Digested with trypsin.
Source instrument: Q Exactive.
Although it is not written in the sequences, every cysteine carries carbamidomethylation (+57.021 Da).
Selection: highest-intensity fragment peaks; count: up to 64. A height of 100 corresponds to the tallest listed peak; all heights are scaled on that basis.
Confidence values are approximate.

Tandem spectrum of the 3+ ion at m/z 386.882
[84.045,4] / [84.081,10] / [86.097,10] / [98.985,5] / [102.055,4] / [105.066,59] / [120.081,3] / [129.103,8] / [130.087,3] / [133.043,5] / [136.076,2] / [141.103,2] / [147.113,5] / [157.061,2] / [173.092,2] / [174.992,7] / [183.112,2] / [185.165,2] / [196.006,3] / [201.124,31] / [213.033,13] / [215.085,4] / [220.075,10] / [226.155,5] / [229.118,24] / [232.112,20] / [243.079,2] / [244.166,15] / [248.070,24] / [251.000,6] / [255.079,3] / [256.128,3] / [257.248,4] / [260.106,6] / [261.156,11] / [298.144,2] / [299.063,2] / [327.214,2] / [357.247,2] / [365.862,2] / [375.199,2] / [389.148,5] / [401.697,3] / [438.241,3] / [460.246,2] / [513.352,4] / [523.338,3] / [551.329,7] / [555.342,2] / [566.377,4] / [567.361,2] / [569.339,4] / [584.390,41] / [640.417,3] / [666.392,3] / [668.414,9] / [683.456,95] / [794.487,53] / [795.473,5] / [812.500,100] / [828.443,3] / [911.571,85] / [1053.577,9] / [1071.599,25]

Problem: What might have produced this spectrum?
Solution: SCVEVARLPK [99%]

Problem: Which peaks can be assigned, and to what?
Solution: 147.113 is y1; 244.166 is y2; 357.247 is y3; 513.352 is y4; 584.390 is y5; 683.456 is y6; 812.500 is y7; 911.571 is y8; 1071.599 is y9; 248.070 is b2; 401.697 is b7++; 129.103 is y1-H2O; 130.087 is y1-NH3; 226.155 is y2-H2O; 567.361 is y5-NH3; 794.487 is y7-H2O; 795.473 is y7-NH3; 220.075 is a2; 201.124 is int. VE-CO; 229.118 is int. VE; 232.112 is int. CV-CO; 260.106 is int. CV; 327.214 is int. VAR; 389.148 is int. CVE; 84.045 is E-H2O immonium; 84.081 is K-NH3 immonium; 86.097 is L/I immonium; 102.055 is E immonium; 133.043 is C(cam) immonium

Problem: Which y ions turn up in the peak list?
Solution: y1, y2, y3, y4, y5, y6, y7, y8 and y9.

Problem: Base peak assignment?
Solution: It is y7 at m/z 812.500: the last 7 residues (EVARLPK), charge 1+.

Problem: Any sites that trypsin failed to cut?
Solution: 1 missed: after R7.